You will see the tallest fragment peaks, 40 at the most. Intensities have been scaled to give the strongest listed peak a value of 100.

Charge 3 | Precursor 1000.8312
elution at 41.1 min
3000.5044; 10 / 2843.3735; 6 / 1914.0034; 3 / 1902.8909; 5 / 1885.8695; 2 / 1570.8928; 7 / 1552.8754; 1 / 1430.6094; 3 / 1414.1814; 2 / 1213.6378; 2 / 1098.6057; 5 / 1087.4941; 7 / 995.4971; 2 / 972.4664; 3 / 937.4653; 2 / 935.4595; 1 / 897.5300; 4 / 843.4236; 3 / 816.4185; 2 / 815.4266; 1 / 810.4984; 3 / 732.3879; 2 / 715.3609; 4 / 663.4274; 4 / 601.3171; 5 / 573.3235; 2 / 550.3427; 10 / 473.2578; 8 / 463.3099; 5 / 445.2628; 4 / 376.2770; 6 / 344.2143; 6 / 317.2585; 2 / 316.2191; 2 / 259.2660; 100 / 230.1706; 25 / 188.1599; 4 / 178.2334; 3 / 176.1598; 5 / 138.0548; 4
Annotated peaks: 376.2770 = y1 +K[+229.1629]; 463.3099 = y2 +S; 550.3427 = y3 +S; 663.4274 = y4 +I; 810.4984 = y5 +F; 897.5300 = y6 +S; 1098.6057 = y8 +SN; 1213.6378 = y9 +D; 1570.8928 = y10 +K[+229.1629]; 1914.0034 = y13 +NND; 344.2143 = b1 +[+229.1629]-N; 473.2578 = b2 +E; 601.3171 = b3 +Q; 715.3609 = b4 +N; 843.4236 = b5 +Q; 972.4664 = b6 +E; 1087.4941 = b7 +D; 1430.6094 = b10 +NND; 1902.8909 = b12 +K[+229.1629]D; 1552.8754 = y10-H2O; 1885.8695 = b12-NH3; 316.2191 = a1; 445.2628 = a2; 573.3235 = a3; 815.4266 = a5; 3000.5044 = parent; 230.1706 = cleaved tag
Peptide: [+229.1629]-NEQNQEDNNDK[+229.1629]DSNSFISSK[+229.1629]
Confidence: confident, 99%
Modified residues: a TMT 6/10/11-plex tag on the N-terminus, a TMT 6/10/11-plex tag on K11 and a TMT 6/10/11-plex tag on K20; Theoretical neutral mass: 2999.4677 Da; Mass error: +1.4 ppm; From protein: Spore coat protein B (cotB, P07789); Protein positions: 236-255; Taxon: Bacillus subtilis; Measured neutral mass: 2999.472 Da

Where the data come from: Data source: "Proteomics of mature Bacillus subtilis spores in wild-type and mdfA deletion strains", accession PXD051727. Species: Bacillus subtilis PY79. Recorded for this sample: strain: PY79; material: mature spores; extract: high pH reversed-phase peptide fraction; fraction: 2. The enzyme used for digestion was trypsin. The peptides were measured on Orbitrap Fusion.